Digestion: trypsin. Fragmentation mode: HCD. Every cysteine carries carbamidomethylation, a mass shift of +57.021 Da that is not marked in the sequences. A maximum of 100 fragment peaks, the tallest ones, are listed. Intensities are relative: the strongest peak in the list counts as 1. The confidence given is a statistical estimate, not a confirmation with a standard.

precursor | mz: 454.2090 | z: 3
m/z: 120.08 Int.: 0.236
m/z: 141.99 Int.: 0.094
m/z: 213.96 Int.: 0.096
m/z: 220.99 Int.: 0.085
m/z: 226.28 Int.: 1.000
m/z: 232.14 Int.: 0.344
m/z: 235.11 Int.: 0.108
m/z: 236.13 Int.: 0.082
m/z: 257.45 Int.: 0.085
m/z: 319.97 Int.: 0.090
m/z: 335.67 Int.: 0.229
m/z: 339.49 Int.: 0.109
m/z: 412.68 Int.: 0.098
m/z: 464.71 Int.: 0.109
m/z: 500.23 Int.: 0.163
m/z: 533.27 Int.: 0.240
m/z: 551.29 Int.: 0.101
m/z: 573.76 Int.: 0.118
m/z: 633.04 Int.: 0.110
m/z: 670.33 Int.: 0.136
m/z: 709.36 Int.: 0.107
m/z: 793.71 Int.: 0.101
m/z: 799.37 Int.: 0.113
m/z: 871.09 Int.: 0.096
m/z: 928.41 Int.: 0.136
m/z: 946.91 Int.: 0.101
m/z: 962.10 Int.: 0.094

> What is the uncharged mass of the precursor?
The calculation (m/z − 1.00728) × 3 returns 1359.605 Da.

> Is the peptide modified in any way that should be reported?
No, none.

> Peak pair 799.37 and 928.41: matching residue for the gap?
A gap of 129.04 fits glutamate (E), residue mass 129.04.

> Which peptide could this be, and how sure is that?
VDFAEEHSVDGR
Probability: 99%

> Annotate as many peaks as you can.
120.08: imm. F; 232.14: y2; 335.67: y6^2; 464.71: y8^2; 500.23: y9^2; 533.27: y5; 573.76: y10^2; 670.33: y6; 799.37: y7; 928.41: y8